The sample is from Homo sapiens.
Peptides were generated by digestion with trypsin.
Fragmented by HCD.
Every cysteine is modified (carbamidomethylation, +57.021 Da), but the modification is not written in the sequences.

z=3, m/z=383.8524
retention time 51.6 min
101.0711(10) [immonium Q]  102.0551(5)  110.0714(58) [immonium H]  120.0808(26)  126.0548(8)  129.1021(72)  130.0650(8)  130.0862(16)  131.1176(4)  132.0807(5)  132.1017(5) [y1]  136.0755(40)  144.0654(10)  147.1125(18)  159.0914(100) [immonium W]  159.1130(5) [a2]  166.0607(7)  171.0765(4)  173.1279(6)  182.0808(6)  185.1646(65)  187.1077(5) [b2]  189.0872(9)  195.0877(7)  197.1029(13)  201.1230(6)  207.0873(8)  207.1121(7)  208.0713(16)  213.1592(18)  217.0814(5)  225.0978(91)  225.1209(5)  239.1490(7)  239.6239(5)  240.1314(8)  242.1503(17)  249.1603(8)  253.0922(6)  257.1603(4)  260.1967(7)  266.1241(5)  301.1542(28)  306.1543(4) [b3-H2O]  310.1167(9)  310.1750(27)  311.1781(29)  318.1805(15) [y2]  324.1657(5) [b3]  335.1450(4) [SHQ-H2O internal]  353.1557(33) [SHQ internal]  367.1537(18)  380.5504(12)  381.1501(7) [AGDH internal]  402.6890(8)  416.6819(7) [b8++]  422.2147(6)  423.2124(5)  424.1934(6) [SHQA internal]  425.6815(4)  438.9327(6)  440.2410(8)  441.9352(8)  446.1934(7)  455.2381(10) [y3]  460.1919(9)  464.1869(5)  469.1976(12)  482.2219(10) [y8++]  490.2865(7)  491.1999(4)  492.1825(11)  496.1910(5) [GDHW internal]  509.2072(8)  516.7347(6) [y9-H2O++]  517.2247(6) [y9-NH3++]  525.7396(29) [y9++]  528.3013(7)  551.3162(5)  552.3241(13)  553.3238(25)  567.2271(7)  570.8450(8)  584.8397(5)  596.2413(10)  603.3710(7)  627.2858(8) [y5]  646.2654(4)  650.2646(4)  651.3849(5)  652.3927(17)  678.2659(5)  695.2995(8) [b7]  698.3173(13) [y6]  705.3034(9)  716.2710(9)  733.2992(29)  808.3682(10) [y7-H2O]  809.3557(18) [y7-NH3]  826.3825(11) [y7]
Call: VSHQAGDHWL
Match confidence: 99%
Modifications: none
Calculated monoisotopic mass: 1148.5363 Da
Protein's organism: Homo sapiens
Measured neutral mass: 1148.535 Da
Specificity: one end was not made by the enzyme